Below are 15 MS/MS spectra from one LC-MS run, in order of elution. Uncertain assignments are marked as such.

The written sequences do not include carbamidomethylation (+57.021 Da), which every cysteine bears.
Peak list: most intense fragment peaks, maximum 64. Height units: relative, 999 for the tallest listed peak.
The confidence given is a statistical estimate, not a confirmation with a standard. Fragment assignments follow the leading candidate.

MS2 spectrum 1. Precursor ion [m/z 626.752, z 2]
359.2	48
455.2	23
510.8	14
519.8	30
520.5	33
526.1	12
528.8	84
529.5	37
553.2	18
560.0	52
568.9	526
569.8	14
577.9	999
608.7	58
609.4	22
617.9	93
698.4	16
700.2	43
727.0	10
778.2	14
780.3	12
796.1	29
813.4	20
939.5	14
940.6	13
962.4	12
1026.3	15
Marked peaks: {"y3": 359.2, "y4": 526.1, "y6": 700.2, "b5": 553.2, "b5-H3PO4": 455.2, "precursor-H3PO4(2+)": 577.9, "precursor-H2O(2+)": 617.9}
Candidates, best first:
#1 KSGS(+79.97)ISSS(+79.97)PSR | low
#2 KS(+79.97)GSISSS(+79.97)PSR | low
From protein: Delta(14)-sterol reductase LBR (Lbr, Q3U9G9) | Precursor neutral mass: 1251.489 Da

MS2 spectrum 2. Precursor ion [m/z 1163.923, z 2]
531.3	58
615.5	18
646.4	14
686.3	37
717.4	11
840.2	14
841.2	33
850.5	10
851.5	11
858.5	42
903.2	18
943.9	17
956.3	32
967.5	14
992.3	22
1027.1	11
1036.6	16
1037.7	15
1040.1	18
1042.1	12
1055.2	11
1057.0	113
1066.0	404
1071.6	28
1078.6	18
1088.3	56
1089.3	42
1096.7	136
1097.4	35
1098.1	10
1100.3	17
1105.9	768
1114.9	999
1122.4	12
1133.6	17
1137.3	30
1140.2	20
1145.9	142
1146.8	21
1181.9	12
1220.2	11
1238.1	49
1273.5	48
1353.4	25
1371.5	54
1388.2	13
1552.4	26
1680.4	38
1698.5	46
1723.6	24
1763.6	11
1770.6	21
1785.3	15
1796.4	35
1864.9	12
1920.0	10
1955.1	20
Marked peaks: {"y5": 531.3, "y12": 1371.5, "b8": 841.2, "b9": 956.3, "b11": 1238.1, "b14": 1552.4, "b16": 1796.4, "y10-H2O": 1071.6, "y12-H3PO4": 1273.5, "y12-H2O": 1353.4, "y17-H3PO4": 1770.6, "b7-H3PO4": 686.3, "b9-H3PO4": 858.5, "b16-H3PO4": 1698.5, "precursor-H3PO4(2+)": 1114.9}
Candidates, best first:
#1 RQSSSS(+79.97)AGDS(+79.97)DGEQEDSPATR | very low
#2 RQSSS(+79.97)SAGDS(+79.97)DGEQEDSPATR | very low
#3 RQSS(+79.97)SSAGDS(+79.97)DGEQEDSPATR | very low
#4 RQS(+79.97)SSSAGDS(+79.97)DGEQEDSPATR | very low
From protein: N-alpha-acetyltransferase 38, NatC auxiliary subunit (Naa38, Q9D2U5) | Precursor neutral mass: 2325.831 Da

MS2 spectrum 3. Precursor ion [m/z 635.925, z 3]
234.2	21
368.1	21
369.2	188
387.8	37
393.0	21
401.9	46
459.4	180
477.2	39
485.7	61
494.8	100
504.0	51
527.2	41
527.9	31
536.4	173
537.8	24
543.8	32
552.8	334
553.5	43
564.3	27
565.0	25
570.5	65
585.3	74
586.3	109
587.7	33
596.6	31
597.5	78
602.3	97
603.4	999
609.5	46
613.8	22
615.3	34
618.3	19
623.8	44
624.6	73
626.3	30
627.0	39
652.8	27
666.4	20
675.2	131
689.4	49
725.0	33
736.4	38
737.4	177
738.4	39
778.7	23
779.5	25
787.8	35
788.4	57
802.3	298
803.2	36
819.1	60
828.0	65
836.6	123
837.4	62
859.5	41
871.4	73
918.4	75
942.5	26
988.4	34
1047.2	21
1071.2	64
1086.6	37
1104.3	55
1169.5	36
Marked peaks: {"y2": 234.2, "y5": 459.4, "y7": 737.4, "y7(2+)": 369.2, "y8": 918.4, "y10": 1104.3, "y10(2+)": 552.8, "y11(2+)": 609.5, "y12(2+)": 652.8, "b6": 602.3, "b7": 689.4, "b8": 802.3, "b9": 859.5, "b10": 988.4, "b10(2+)": 494.8, "b11": 1169.5, "y10-H3PO4(2+)": 504.0, "b11-H3PO4(2+)": 536.4, "b13-H3PO4(2+)": 675.2, "b16-H3PO4(2+)": 787.8, "y16-H2O(2+) or b16(2+)": 836.6, "precursor-H3PO4(3+)": 603.4, "y7 M+1": 738.4, "b8 M+1": 803.2}
Candidates, best first:
#1 TDRGGDSIGET(+79.97)PT(+79.97)PGASK | very high
Matched intensity: 66% | From protein: Splicing factor 3B subunit 1 (Sf3b1, Q99NB9) | Precursor neutral mass: 1904.753 Da

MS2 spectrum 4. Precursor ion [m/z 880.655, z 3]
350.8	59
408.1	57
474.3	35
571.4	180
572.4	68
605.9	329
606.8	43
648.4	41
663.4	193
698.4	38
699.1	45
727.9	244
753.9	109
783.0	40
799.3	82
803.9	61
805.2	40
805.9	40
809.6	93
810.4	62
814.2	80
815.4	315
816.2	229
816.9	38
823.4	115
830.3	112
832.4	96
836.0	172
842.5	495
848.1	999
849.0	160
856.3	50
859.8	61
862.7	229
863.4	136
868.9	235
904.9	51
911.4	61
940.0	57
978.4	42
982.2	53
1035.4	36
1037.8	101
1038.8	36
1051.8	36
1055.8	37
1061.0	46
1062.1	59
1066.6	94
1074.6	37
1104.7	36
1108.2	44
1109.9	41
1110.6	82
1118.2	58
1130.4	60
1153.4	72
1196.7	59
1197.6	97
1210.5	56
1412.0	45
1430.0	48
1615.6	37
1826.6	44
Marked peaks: {"y5": 474.3, "y6": 571.4, "y8": 699.1, "y9": 814.2, "y13": 1210.5, "y13(2+)": 605.9, "y14(2+)": 663.4, "y15(2+)": 727.9, "y21(2+)": 1037.8, "y22(2+)": 1066.6, "y23(2+)": 1109.9, "y25(2+)": 1196.7, "b14": 1430.0, "y23-H3PO4(2+)": 1061.0, "b22-H2O(2+)": 1074.6, "precursor-H3PO4(3+)": 848.1, "y6 M+1": 572.4}
Candidates, best first:
#1 CSSSSGGGS(+79.97)S(+79.97)GDEDGPELDGAPGGGKR | moderate
#2 CSSSS(+79.97)GGGSS(+79.97)GDEDGPELDGAPGGGKR | very low
#3 CSSSS(+79.97)GGGS(+79.97)SGDEDGPELDGAPGGGKR | very low
From protein: Protein RCC2 (Rcc2, Q8BK67) | Precursor neutral mass: 2638.943 Da

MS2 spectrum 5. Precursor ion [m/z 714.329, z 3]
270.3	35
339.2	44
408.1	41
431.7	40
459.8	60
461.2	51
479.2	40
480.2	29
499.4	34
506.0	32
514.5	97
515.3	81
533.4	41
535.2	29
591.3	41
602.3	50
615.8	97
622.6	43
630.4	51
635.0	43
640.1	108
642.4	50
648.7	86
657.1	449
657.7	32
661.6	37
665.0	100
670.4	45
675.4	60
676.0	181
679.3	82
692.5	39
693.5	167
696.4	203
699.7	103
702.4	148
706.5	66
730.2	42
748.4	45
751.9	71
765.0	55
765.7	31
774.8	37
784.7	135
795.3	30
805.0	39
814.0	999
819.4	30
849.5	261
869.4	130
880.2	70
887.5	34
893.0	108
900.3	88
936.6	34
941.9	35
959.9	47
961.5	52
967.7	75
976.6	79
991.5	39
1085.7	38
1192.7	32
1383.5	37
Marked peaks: {"y5": 533.4, "y12(2+)": 679.3, "y15(2+)": 814.0, "y16(2+)": 849.5, "y17(2+)": 893.0, "y19(3+)": 657.1, "y20(3+)": 676.0, "b13(2+)": 591.3, "b14(2+)": 640.1, "y6-H3PO4": 602.3, "y8-H3PO4(2+)": 431.7, "y12-H3PO4(2+)": 630.4, "y15-H3PO4(2+)": 765.0, "y18-H3PO4(2+)": 887.5, "b4-H2O": 339.2}
Candidates, best first:
#1 DGPSSAPATPTKAPYS(+79.97)PTTSK | high
Matched intensity: 45% | From protein: Deubiquitinating protein VCPIP1 (Vcpip1, Q8CDG3) | Precursor neutral mass: 2139.965 Da

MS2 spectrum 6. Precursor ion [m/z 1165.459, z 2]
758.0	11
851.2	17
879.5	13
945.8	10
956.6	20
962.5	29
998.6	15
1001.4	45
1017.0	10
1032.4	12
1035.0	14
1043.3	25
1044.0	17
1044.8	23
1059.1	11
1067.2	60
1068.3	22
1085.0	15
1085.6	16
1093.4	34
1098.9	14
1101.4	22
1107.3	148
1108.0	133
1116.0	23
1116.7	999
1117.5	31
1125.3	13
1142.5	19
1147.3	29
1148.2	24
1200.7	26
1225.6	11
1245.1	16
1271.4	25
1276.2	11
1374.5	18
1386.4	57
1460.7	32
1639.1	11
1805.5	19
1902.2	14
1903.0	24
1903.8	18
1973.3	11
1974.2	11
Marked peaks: {"y12": 1200.7, "b8": 1043.3, "b9-H3PO4": 1032.4, "precursor-H3PO4(2+)": 1116.7}
Candidates, best first:
#1 TTRM(+15.99)S(+79.97)WPSSFHGTGTGGGS(+79.97)SR | very low
#2 TTRM(+15.99)S(+79.97)WPSSFHGTGTGGGSS(+79.97)R | very low
#3 TTRM(+15.99)S(+79.97)WPSSFHGTGT(+79.97)GGGSSR | very low
#4 T(+79.97)TRM(+15.99)SWPSSFHGTGTGGGS(+79.97)SR | very low
Precursor neutral mass: 2328.903 Da

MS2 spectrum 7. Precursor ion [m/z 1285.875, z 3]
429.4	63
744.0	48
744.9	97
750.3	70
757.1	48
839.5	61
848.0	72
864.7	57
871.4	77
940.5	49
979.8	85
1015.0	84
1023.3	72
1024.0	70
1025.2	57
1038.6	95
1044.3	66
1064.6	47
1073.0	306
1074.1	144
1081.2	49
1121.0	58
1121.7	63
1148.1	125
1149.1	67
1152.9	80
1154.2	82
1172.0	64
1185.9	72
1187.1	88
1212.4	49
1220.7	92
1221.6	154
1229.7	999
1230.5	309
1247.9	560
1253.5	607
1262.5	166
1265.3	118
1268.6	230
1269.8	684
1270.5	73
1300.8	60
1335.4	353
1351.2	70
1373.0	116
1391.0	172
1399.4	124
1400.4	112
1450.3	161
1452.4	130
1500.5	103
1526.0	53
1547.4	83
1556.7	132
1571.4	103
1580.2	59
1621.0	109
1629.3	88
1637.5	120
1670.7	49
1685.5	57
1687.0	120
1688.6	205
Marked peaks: {"y13(2+)": 744.0, "y17(2+)": 979.8, "y18(2+)": 1044.3, "y19(2+)": 1073.0, "y24(2+)": 1335.4, "y25(2+)": 1399.4, "y26(2+)": 1450.3, "y27(2+)": 1500.5, "b12": 1300.8, "b28(2+)": 1526.0, "y19-H3PO4(2+)": 1024.0, "y20-H3PO4(2+)": 1081.2, "y20-H2O(2+)": 1121.0, "y30-H3PO4(2+)": 1637.5, "b8-NH3": 839.5, "b24-H3PO4(2+)": 1268.6, "y23-H3PO4(2+) or y22(2+)": 1229.7, "y25-NH3(2+) or y25-H2O(2+)": 1391.0, "precursor-H3PO4(3+)": 1253.5}
Candidates, best first:
#1 QADVADQQTTELPAENGETENQS(+79.97)PASEEEKEAKSD | low
#2 QADVADQQTTELPAENGETENQSPASEEEKEAKS(+79.97)D | very low
#3 QADVADQQTTELPAENGETENQSPAS(+79.97)EEEKEAKSD | very low
From protein: Non-histone chromosomal protein HMG-14 (Hmgn1, P18608) | Precursor neutral mass: 3854.603 Da

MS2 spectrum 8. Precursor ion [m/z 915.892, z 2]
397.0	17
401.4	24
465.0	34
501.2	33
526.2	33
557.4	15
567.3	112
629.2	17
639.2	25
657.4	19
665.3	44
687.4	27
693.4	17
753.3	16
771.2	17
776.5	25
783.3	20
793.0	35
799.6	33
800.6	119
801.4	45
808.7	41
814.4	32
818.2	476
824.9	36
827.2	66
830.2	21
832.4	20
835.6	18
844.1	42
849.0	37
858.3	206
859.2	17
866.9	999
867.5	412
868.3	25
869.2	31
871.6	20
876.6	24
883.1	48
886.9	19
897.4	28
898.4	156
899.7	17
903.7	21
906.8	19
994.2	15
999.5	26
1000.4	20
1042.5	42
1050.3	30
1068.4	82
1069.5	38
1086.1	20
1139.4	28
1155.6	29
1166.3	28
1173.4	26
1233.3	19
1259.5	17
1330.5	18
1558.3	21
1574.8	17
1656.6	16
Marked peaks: {"y3": 401.4, "y5": 665.3, "b4": 501.2, "b8": 799.6, "b10": 999.5, "b11": 1166.3, "y5-H3PO4": 567.3, "y6-H2O": 814.4, "b11-H3PO4": 1068.4, "a9": 858.3, "precursor-H3PO4(2+)": 866.9, "b10 M+1": 1000.4, "b11-H3PO4 M+1": 1069.5}
Candidates, best first:
#1 TRNEAGGLSLS(+79.97)PS(+79.97)PER | very high
Matched intensity: 41% | From protein: Scavenger receptor class F member 2 (Scarf2, P59222) | Precursor neutral mass: 1829.769 Da

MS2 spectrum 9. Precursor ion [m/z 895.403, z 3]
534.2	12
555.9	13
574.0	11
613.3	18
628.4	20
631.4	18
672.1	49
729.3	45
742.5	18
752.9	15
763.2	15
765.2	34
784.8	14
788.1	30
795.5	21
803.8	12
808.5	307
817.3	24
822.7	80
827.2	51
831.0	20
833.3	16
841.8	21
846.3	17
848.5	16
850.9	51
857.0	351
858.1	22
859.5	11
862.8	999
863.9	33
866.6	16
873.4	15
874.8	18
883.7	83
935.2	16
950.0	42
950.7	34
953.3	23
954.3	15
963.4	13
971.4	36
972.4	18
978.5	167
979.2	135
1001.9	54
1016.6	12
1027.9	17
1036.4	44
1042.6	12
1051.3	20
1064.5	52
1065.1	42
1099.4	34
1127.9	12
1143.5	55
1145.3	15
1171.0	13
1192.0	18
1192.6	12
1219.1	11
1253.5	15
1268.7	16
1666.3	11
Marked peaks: {"y14(2+)": 765.2, "y15(2+)": 808.5, "y18(2+)": 950.0, "y19(2+)": 978.5, "y20(2+)": 1036.4, "y21(2+)": 1064.5, "b8": 729.3, "precursor-H3PO4(3+)": 862.8}
Candidates, best first:
#1 MGS(+79.97)GGSGDGPSVSWSQQTRPAAAVTGR | low
#2 MGSGGS(+79.97)GDGPSVSWSQQTRPAAAVTGR | low
From protein: Centrosomal protein CCDC61 (Ccdc61, Q3UJV1) | Precursor neutral mass: 2683.187 Da

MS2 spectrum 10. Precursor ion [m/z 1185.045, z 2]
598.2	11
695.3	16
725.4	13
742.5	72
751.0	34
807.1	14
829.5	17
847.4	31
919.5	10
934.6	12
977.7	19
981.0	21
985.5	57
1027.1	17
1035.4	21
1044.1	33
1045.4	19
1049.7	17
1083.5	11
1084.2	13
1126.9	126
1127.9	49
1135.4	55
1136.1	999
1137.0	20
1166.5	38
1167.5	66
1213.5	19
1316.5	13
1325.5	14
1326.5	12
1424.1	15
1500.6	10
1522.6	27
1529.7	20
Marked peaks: {"y8": 847.4, "y14(2+)": 751.0, "b14": 1522.6, "y20-H3PO4(2+)": 1044.1, "b10-H2O": 1035.4, "precursor-H3PO4(2+)": 1136.1}
Candidates, best first:
#1 LADAMAES(+79.97)PSRDVVGSGTELQR | high
Matched intensity: 59% | From protein: BCAS3 microtubule associated cell migration factor (Bcas3, Q8CCN5) | Precursor neutral mass: 2368.075 Da

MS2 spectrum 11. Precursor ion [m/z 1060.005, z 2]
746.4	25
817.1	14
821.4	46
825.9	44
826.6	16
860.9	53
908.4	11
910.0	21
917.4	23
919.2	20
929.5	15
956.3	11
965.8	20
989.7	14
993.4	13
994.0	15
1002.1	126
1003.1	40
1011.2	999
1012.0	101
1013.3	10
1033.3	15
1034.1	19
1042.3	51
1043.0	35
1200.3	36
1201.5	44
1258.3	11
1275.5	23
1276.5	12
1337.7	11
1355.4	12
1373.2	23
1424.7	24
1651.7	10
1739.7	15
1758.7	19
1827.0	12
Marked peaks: {"y7": 746.4, "y11": 1200.3, "y13": 1424.7, "y15(2+)": 825.9, "y17(2+)": 965.8, "b8-H3PO4": 821.4, "b12-H3PO4": 1275.5, "precursor-H3PO4(2+)": 1011.2, "b12-H3PO4 M+1": 1276.5}
Candidates, best first:
#1 TSLS(+79.97)PESHPIEDGITLSQK | high
Matched intensity: 61% | From protein: PWWP domain-containing DNA repair factor 3A (Pwwp3a, Q6DID5) | Precursor neutral mass: 2117.995 Da

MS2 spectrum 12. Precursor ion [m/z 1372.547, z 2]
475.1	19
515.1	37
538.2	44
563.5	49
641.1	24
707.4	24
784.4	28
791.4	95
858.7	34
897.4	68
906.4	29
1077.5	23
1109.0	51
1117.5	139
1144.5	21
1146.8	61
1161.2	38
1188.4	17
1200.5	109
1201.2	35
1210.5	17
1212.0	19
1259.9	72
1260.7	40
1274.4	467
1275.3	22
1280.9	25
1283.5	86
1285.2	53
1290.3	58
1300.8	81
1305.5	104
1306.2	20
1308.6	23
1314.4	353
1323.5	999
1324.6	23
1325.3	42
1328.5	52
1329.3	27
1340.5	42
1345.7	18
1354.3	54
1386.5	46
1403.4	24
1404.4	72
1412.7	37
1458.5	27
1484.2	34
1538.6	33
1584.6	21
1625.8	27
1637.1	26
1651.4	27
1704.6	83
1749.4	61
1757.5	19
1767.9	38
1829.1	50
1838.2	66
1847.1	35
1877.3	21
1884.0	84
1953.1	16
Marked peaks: {"y5": 515.1, "y7": 791.4, "y8": 906.4, "y10": 1188.4, "b8": 897.4, "y12-H3PO4": 1386.5, "y15-H3PO4": 1749.4, "b6-H2O": 707.4, "b13-H3PO4": 1458.5, "b13-H2O": 1538.6, "b14-H3PO4": 1625.8, "a10 or y20-H3PO4(2+)": 1117.5, "precursor-H3PO4(2+)": 1323.5}
Candidates, best first:
#1 LLWKPSGDFTDS(+79.97)ES(+79.97)DDFEEPGGR | low
#2 LLWKPSGDFT(+79.97)DSES(+79.97)DDFEEPGGR | very low
#3 LLWKPS(+79.97)GDFTDSES(+79.97)DDFEEPGGR | very low
From protein: Glycerol-3-phosphate acyltransferase 2, mitochondrial (Gpat2, Q14DK4) | Precursor neutral mass: 2743.079 Da

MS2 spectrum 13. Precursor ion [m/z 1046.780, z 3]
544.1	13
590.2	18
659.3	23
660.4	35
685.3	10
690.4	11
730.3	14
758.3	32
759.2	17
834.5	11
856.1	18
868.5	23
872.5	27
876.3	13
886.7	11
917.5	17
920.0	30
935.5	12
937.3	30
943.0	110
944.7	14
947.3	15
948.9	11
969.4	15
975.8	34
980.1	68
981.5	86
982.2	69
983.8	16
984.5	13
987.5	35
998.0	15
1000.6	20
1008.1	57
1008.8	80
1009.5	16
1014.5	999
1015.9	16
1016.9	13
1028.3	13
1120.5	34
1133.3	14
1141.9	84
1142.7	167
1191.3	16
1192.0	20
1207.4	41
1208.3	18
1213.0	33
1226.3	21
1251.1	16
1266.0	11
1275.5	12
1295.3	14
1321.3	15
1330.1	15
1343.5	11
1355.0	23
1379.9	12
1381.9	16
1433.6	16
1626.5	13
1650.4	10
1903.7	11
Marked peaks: {"y9": 1120.5, "y10": 1207.4, "y15(2+)": 872.5, "y18(2+)": 980.1, "y21(2+)": 1141.9, "y25(3+)": 920.0, "y23-H3PO4(2+)": 1226.3, "y26-H3PO4(3+)": 943.0, "b7-H3PO4": 758.3, "precursor-H3PO4(3+)": 1014.5, "b7-H3PO4 M+1": 759.2, "y10 M+1": 1208.3}
Candidates, best first:
#1 TLS(+79.97)AHS(+79.97)VPNISGAACSAFSPFGCPYSHR | low
#2 T(+79.97)LSAHS(+79.97)VPNISGAACSAFSPFGCPYSHR | very low
From protein: Protein ITPRID2 (Itprid2, Q922B9) | Precursor neutral mass: 3137.318 Da

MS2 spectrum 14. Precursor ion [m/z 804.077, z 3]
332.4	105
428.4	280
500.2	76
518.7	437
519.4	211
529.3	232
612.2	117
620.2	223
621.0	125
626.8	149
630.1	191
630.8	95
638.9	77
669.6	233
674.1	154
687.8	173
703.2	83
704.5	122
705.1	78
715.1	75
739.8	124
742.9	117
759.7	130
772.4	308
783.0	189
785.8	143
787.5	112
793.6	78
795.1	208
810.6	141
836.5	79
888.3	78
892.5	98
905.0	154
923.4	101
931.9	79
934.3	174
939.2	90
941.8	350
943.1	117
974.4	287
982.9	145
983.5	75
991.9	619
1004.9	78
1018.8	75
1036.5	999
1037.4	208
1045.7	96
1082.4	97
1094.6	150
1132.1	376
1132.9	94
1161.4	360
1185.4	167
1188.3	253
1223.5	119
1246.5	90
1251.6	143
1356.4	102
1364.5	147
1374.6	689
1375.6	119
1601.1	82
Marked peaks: {"y4": 428.4, "y5": 529.3, "y8": 810.6, "y10": 1036.5, "y10(2+)": 518.7, "y11(2+)": 612.2, "y12(2+)": 669.6, "b8": 974.4, "b10": 1188.3, "b11": 1374.6, "b16(2+)": 941.8, "y8-NH3": 793.6, "b11-H3PO4(2+)": 638.9, "b16-H3PO4(2+)": 892.5, "b17-H3PO4(2+)": 943.1, "b11(2+) or b12-H3PO4(2+)": 687.8, "y10 M+1": 1037.4, "b11 M+1": 1375.6}
Candidates, best first:
#1 RSSIS(+79.97)TVYVDWPEPALTPAIK | very low
#2 RSS(+79.97)ISTVYVDWPEPALTPAIK | very low
#3 RS(+79.97)SISTVYVDWPEPALTPAIK | very low
#4 RSSIST(+79.97)VYVDWPEPALTPAIK | very low
From protein: Claudin-23 (Cldn23, Q9D7D7) | Precursor neutral mass: 2409.209 Da

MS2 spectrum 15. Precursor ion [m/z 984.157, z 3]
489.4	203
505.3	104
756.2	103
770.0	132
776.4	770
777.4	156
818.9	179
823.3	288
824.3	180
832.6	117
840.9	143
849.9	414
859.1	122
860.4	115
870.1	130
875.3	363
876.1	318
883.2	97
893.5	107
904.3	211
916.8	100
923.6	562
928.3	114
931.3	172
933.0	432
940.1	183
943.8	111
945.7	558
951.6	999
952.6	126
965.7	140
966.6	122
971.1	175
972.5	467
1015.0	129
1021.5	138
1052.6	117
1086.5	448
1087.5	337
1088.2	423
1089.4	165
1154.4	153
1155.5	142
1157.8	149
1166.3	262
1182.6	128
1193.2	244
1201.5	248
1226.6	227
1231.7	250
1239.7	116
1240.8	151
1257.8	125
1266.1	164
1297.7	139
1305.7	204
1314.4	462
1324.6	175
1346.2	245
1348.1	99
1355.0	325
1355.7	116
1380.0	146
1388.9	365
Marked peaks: {"y4": 489.4, "y7": 776.4, "y8": 923.6, "y9": 1086.5, "y10": 1201.5, "y11": 1314.4, "y15(2+)": 849.9, "y20(2+)": 1166.3, "y23(2+)": 1355.0, "b14(2+)": 818.9, "b15(2+)": 875.3, "b16(2+)": 933.0, "b18(2+)": 1088.2, "b21(2+)": 1231.7, "b23(2+)": 1324.6, "b24(2+)": 1388.9, "b17-H3PO4(2+)": 965.7, "b21-H3PO4(2+)": 1182.6, "precursor-H3PO4(3+)": 951.6, "y7 M+1": 777.4, "y9 M+1": 1087.5}
Candidates, best first:
#1 NKPLS(+79.97)PIKLT(+79.97)PTSVLDYFGTESVQR | high
Matched intensity: 51% | From protein: Replication factor C subunit 1 (Rfc1, P35601) | Precursor neutral mass: 2949.449 Da

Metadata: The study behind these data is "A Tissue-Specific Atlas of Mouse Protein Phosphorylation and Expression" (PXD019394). Sample: Mus musculus. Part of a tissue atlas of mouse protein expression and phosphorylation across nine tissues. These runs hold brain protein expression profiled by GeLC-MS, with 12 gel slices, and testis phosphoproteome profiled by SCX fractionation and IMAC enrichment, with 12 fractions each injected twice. Recorded for this sample: run type: fraction series; material: testis; extract: phosphopeptides, SCX-IMAC enrichment; fraction: 7. The digest was prepared with trypsin. For these measurements the instrument was LTQ Orbitrap and fragmentation was done by CID. Fragment masses are of low resolution, good to about 0.5 m/z.